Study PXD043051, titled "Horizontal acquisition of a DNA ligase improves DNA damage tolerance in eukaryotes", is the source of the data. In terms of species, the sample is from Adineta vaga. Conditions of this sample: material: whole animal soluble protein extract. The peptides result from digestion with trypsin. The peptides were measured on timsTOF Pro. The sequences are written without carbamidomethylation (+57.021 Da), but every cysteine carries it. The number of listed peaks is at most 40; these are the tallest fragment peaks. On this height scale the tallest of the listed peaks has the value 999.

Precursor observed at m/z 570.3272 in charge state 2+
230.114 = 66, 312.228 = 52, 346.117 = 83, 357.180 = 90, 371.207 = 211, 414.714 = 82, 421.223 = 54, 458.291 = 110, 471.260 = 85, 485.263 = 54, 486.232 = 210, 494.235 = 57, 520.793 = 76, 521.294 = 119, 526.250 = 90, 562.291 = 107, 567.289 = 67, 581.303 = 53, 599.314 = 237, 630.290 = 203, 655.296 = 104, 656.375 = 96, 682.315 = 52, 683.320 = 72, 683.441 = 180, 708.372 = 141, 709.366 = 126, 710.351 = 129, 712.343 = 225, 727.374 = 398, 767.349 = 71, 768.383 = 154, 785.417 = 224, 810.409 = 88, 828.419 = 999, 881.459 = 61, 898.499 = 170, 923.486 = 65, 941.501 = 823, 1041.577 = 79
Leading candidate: VVITQLDHSK
Probability correct: 0.99
Chemical formula: C50H86N14O16 | Theoretical neutral mass: 1138.6346 Da | Error: +4.6 ppm | Explained intensity: 60% | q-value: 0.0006 | Precursor neutral mass: 1138.640 Da | Stretches of unproven order: H8-K10
Annotated peaks:
230.114  internal TQ
312.228  b3
357.180  internal QLD
371.207  y3
414.714  y7^2+
471.260  y8^2+
486.232  y4
494.235  internal QLDH
520.793  y9^2+
581.303  y5-18
599.314  y5
709.366  y6-18
710.351  y6-17
727.374  y6
810.409  y7-18
828.419  y7
923.486  y8-18
941.501  y8